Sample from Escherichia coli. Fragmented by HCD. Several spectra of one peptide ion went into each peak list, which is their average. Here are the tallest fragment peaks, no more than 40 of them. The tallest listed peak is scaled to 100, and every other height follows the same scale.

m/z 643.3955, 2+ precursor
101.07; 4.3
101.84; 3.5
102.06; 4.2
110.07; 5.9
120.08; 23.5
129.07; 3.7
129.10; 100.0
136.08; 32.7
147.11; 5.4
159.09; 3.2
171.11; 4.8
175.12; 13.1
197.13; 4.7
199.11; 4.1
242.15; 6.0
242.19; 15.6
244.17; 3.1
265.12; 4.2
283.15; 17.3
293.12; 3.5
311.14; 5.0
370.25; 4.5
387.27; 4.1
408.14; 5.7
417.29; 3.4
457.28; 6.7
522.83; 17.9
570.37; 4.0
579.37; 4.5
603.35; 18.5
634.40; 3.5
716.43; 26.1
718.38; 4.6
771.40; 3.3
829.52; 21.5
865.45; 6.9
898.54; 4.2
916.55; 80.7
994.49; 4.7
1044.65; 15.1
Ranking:
1. GALKSILSELVR (very high)
Theoretical neutral mass: 1284.7765 Da | Protein match: Large ribosomal subunit protein uL4 (rplD, P60723) | Protein's organism: Escherichia coli | Order taken from the database: G1-A2, S8-E9, L10-V11
Matched peaks:
  101.07 a2+
  102.06 imm E
  129.07 b2+
  175.12 y1+
  242.15 b3+
  242.19 int LK
  370.25 b4+
  387.27 y3+
  457.28 b5+
  522.83 y9++
  570.37 b6+
  579.37 y10++
  603.35 y5+
  634.40 p-H2O++
  716.43 y6+
  829.52 y7+
  898.54 y8-H2O+
  916.55 y8+
  1044.65 y9+